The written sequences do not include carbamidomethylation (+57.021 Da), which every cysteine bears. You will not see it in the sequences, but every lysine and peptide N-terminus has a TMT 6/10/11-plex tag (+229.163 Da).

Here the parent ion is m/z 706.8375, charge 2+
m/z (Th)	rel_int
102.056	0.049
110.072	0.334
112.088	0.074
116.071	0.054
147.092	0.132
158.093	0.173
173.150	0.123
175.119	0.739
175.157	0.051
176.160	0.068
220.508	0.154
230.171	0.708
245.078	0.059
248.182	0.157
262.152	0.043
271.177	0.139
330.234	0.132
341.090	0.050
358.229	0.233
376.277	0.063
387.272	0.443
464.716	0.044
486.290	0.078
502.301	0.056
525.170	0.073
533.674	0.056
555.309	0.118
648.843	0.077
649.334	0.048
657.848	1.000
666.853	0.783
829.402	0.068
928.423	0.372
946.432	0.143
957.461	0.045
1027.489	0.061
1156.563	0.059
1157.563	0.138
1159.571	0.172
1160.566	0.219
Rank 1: QQS(ph)EEDVLR [99%]
PTMs: phosphorylation on S3
Chemical formula: C52[13C]4H95N15[15N]O24P
Calculated mass: 1411.6547 Da
Precursor mass error: +4.0 ppm
Backbone bonds with an ion: 5 of 8
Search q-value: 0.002
Neutral mass: 1411.660 Da
Stretches of unproven order: S3-E5, V7-L8
Annotation: 657.848 = precursor-H3PO4++ | 175.119 = y1 | 230.171 = whole tag | 387.272 = y3 | 928.423 = b6-H3PO4 | 358.229 = b1 | 158.093 = y1-NH3 | 271.177 = y2-NH3 | 330.234 = a1 | 555.309 = b3-H3PO4 | 486.290 = b2 | 112.088 = imm(R-NH3) | 829.402 = y7-H3PO4 | 1027.489 = b7-H3PO4 | 245.078 = ED internal | 502.301 = y4 | 102.056 = imm(E) | 957.461 = y8-H3PO4

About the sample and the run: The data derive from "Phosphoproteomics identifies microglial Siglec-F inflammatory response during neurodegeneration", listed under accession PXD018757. The sample material stems from Mus musculus. Sample conditions: method: TMT labelled, phosphopeptide enrichment, LC-MS/MS. The peptides come from proteins digested with trypsin. The data were collected using HCD fragmentation.